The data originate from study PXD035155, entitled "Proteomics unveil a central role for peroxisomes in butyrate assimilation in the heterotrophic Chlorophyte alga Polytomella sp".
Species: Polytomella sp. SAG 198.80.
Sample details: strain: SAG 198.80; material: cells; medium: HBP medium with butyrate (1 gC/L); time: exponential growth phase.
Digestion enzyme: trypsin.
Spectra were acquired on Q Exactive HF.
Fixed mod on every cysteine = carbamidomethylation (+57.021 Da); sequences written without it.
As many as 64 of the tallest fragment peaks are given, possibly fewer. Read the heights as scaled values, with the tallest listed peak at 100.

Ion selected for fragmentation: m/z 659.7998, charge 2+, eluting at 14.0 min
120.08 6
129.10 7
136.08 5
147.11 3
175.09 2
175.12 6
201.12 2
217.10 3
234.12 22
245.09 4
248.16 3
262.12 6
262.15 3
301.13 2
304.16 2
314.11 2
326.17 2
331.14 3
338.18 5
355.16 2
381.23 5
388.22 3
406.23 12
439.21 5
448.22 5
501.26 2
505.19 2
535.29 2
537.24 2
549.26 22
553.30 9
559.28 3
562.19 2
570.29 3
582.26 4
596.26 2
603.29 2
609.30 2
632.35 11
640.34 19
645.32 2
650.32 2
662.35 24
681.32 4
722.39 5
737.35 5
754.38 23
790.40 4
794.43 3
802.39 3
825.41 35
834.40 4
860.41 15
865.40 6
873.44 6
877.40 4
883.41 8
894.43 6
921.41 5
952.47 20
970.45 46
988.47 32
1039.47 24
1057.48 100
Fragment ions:
1057.48	y10
970.45	y9
1039.47	y10-H2O
754.38	y7
234.12	a2
640.34	y6
406.23	y4
553.30	y5
883.41	y8
129.10	y1-H2O
120.08	immonium F
865.40	y8-H2O
262.12	b2
737.35	y7-NH3
245.09	b2-NH3
388.22	y4-H2O
147.11	y1
248.16	y2
331.14	b3-H2O
535.29	y5-H2O
Hits:
- NFSSENSFGTTK: 0.99
Modified residues: none
Calculated mass: 1317.5837 Da
Precursor mass error: +1.0 ppm
Share of listed intensity explained: 52%
Protein match: Uncharacterized protein (PPAR00522_LOCUS1152, A0A7S0UJV7)
Observed mass: 1317.585 Da
Another precursor seems to contribute: M(+15.99)KETQKDIYYITGESR [z=3] - y1 175.12, y2 262.15, y4 448.22, y5 549.26, y6 662.35, y7 825.41, b7 877.40, y8 988.47